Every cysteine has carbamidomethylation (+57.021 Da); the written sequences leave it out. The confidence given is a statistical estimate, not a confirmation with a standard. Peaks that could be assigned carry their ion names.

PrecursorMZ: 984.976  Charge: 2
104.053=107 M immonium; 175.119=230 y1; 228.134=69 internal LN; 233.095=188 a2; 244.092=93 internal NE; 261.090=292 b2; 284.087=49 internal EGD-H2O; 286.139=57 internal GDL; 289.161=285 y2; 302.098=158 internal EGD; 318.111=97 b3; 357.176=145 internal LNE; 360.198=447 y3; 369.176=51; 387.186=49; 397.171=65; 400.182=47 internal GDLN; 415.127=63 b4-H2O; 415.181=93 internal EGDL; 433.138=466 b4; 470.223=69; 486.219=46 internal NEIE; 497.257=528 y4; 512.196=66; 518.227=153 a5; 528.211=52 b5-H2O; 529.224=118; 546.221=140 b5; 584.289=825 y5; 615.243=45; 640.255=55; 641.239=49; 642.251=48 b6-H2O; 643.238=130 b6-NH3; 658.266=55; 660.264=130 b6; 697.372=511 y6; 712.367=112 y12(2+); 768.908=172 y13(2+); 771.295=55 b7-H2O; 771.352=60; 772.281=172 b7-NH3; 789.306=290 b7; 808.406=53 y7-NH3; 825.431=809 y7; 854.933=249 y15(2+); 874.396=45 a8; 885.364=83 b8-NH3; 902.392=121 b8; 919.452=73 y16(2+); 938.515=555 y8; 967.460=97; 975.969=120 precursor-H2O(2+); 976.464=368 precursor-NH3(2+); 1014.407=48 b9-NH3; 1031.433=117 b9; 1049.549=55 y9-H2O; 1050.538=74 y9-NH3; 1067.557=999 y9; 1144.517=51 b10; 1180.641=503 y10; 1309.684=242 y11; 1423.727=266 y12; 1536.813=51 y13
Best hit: MEGDLNEIEIQLSHANR
Match probability: 0.99
Bond coverage: 16 of 16
Protein match: Myosin-3 (MYH3, P11055)
Order taken from the database: none

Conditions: The sample derives from Homo sapiens. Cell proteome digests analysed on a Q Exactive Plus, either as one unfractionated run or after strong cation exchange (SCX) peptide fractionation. Recorded for this sample: method: strong cation exchange fractionation; extract: strong cation exchange peptide fraction; fraction: SCX fraction 5. The protease used was trypsin. Precursor fragmentation: HCD.